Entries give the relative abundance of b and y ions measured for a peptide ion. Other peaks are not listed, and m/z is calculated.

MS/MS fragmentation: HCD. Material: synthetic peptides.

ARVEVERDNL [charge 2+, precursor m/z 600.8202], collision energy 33
132.102	4 y1
228.146	21 b2
246.145	4 y2
327.214	5 b3
342.687	2 b6(2+)
361.172	1 y3
420.738	23 b7(2+)
456.257	34 b4
478.251	100 b8(2+)
487.251	47 y8(2+)
517.273	22 y4
535.273	25 b9(2+)
555.325	25 b5
565.302	8 y9(2+)
646.315	18 y5
684.367	39 b6
745.384	42 y6
874.427	36 y7
955.496	3 b8
973.495	62 y8

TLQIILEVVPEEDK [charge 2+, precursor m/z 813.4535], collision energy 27
147.113	1 y1
215.139	12 b2
262.140	4 y2
343.198	47 b3
391.182	4 y3
456.282	38 b4
520.225	2 y4
529.274	1 y9(2+)
569.366	21 b5
617.278	100 y5
682.450	8 b6
706.388	4 y12(2+)
716.346	32 y6
811.492	8 b7
815.415	24 y7
910.561	7 b8
944.457	45 y8
1009.629	2 b9
1057.541	66 y9
1170.625	52 y10
1283.709	27 y11
1411.768	6 y12

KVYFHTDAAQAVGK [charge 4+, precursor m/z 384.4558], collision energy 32
147.113	28 y1
152.105	3 y3(2+)
187.624	1 y4(2+)
204.134	100 y2
228.171	4 b2
303.203	32 y3
338.184	6 b5(2+)
374.240	31 y4
388.708	4 b6(2+)
391.234	2 b3
446.222	62 b7(2+)
481.740	28 b8(2+)
517.259	11 b9(2+)
538.302	4 b4
573.336	4 y6
675.361	4 b5
891.436	3 b7
962.473	3 b8
1033.510	4 b9

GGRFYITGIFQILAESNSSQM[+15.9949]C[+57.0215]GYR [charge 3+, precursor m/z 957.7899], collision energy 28
175.119	100 y1
483.264	33 b9(2+)
555.234	56 y4
556.798	34 b10(2+)
620.827	54 b11(2+)
677.369	60 b12(2+)
694.367	53 b6
702.270	33 y5
795.415	38 b7
852.436	58 b8
965.520	82 b9
1112.589	70 b10
1118.435	27 y9
1205.467	53 y10
1240.647	78 b11
1334.510	51 y11
1353.731	46 b12
1405.547	39 y12
1466.815	37 b13
1518.631	29 y13

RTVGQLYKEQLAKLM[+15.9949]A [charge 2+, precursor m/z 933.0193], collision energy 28
237.090	3 y2
350.174	8 y3
357.224	2 b3
478.269	20 y4
542.305	4 b5
549.307	11 y5
602.328	2 b10(2+)
655.389	9 b6
658.870	6 b11(2+)
662.391	5 y6
694.388	12 b12(2+)
758.436	67 b13(2+)
790.449	5 y7
814.978	100 b14(2+)
818.452	12 b7
888.495	54 b15(2+)
919.492	4 y8
946.547	8 b8
1047.587	4 y9
1075.589	6 b9
1203.648	4 b10
1210.650	3 y10
1316.732	9 b11
1387.769	14 b12
1515.864	5 b13